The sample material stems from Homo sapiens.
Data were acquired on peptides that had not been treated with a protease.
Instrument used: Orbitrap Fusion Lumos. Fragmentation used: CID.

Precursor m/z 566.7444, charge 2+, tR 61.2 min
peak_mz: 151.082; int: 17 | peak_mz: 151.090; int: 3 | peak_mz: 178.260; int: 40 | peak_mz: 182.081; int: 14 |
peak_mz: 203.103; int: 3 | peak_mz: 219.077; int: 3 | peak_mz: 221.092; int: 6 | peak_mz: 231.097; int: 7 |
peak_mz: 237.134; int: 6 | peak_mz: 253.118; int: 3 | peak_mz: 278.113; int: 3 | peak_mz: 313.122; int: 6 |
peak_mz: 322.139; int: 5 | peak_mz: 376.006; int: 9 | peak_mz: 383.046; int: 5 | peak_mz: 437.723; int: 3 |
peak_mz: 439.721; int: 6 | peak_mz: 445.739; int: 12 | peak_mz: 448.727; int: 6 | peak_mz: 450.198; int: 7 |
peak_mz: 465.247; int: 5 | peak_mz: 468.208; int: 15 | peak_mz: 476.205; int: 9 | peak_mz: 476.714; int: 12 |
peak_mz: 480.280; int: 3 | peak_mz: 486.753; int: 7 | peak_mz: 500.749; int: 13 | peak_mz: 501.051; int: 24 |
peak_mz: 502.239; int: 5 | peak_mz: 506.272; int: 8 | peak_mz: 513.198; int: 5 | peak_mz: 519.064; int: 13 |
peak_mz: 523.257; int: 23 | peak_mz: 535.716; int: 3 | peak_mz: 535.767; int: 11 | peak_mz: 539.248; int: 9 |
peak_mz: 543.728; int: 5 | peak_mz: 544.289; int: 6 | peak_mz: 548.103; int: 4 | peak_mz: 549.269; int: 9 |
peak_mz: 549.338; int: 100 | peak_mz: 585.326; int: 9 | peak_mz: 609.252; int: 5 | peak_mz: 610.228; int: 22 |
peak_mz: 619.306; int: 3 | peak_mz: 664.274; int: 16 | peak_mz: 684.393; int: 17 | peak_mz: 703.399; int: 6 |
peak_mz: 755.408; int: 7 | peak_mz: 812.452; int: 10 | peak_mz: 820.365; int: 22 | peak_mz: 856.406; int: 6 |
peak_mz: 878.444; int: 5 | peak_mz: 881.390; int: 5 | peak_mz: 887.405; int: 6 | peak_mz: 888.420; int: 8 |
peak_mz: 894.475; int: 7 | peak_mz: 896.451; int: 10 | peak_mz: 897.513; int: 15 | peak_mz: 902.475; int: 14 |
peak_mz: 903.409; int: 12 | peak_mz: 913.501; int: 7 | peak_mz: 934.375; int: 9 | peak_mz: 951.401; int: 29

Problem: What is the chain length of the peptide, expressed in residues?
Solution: Its length is 9 residues.

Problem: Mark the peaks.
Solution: 182.08 is y(1)+; 278.11 is b(2)+; 313.12 is y(2)+; 523.26 is y(4)+; 610.23 is b(5)+; 820.37 is b(7)+; 887.41 is b(8)-CH4SO+; 934.38 is b(8)-NH3+; 951.40 is b(8)+

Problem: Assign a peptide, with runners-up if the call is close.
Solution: NYGM[Oxidation]QPLMY
Chance of being right: 99%
Apparently also in the isolation window: TEFFQKLGY, 2+, precursor 566.79. Ions: 231.10 is b(2)+; 480.28 is y(4)+; 755.41 is y(6)+; 894.48 is b(7)+; 902.48 is y(7)+